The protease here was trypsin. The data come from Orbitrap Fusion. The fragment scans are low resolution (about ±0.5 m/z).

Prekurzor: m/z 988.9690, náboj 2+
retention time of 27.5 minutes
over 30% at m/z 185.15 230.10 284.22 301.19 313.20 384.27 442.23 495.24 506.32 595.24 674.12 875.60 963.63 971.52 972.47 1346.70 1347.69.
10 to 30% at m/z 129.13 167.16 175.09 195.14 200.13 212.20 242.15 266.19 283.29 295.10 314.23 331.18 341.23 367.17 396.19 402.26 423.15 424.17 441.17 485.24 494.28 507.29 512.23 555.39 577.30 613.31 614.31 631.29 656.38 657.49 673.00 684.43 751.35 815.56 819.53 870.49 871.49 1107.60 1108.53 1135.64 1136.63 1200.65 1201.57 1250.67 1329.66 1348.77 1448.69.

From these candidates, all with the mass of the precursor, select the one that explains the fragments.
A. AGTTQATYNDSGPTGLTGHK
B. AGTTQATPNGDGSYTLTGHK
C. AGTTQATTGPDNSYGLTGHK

Choice B (AGTTQATPNGDGSYTLTGHK). Matched b and y ions per candidate: 10 for A, 14 for B and 11 for C.

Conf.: confident, 98%
Fragment ions:
  129.13 b2
  212.20 b3-H2O
  230.10 b3
  266.19 y2-H2O
  284.22 y2
  313.20 b4-H2O
  331.18 b4
  341.23 y3
  441.17 b5-H2O
  442.23 y4 or b5-NH3
  512.23 b6-H2O
  555.39 y5
  613.31 b7-H2O
  631.29 b7
  656.38 y6
  674.12 y13++
  819.53 y7
  871.49 a10
  963.63 y9
  1135.64 y11
  1329.66 y13-NH3
  1346.70 y13
  1347.69 y13 13C